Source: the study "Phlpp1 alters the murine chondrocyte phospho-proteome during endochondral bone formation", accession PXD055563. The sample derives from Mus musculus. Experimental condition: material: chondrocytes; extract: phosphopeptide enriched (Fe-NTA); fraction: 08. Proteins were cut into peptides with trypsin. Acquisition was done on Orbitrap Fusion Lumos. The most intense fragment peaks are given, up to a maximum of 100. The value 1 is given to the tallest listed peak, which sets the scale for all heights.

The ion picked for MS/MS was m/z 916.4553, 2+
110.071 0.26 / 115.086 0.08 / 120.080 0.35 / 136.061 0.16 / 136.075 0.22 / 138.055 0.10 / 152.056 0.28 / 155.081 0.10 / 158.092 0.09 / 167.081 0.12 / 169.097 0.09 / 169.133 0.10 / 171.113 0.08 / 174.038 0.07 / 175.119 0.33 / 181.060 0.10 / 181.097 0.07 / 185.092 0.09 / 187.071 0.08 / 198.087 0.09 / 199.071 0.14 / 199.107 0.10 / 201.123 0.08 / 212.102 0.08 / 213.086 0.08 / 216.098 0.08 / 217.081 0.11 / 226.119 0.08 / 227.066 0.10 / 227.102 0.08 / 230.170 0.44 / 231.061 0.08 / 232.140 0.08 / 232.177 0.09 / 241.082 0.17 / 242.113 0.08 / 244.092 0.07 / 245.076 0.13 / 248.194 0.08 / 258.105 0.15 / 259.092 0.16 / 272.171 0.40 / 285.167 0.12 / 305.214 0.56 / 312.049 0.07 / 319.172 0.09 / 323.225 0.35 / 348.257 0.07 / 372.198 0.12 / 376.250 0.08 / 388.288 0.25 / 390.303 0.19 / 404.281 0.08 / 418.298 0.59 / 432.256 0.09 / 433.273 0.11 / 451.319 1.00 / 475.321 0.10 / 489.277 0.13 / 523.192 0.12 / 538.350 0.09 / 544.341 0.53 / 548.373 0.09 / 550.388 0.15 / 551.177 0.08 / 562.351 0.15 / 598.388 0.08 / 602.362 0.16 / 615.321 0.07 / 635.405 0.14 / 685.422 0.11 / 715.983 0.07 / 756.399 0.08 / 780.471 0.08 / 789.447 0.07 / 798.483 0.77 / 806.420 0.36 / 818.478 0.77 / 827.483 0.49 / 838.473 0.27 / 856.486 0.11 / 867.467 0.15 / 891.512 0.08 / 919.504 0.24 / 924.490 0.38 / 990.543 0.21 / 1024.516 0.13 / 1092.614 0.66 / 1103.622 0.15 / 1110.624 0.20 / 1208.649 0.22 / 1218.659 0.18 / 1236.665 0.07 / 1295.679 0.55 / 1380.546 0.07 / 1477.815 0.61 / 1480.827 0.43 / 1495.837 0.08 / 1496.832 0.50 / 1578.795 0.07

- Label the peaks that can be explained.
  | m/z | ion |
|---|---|
| 175.12 | y1 |
| 232.14 | y2 |
| 319.17 | y3 |
| 432.26 | y4 |
| 489.28 | y5 |
| 602.36 | y6 |
| 798.48 | y8 |
| 418.30 | b1 |
| 475.32 | b2 |
| 158.09 | y1-NH3 |
| 780.47 | y8-H2O |
| 1092.61 | y12-H3PO4 |
| 544.34 | b3-H3PO4 |
| 390.30 | a1 |
| 867.47 | p-H3PO4²⁺ |
| 226.12 | internal-PAG |
| 305.21 | whole tag |

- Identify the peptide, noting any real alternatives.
  [TMTpro]-LGS[Phospho]PAGS[Phospho]PVLGISGR
Probability: 99%

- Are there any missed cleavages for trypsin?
  No.

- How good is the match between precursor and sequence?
  m/z (calc) = 916.4556; error = -0.3 ppm.

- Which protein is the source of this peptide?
  Diacylglycerol kinase theta (Dgkq, Q6P5E8), residues 20 to 34.

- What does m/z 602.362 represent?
  The peak at m/z 602.362 comes from y6, that is, the last 6 residues (LGISGR), charge 1+.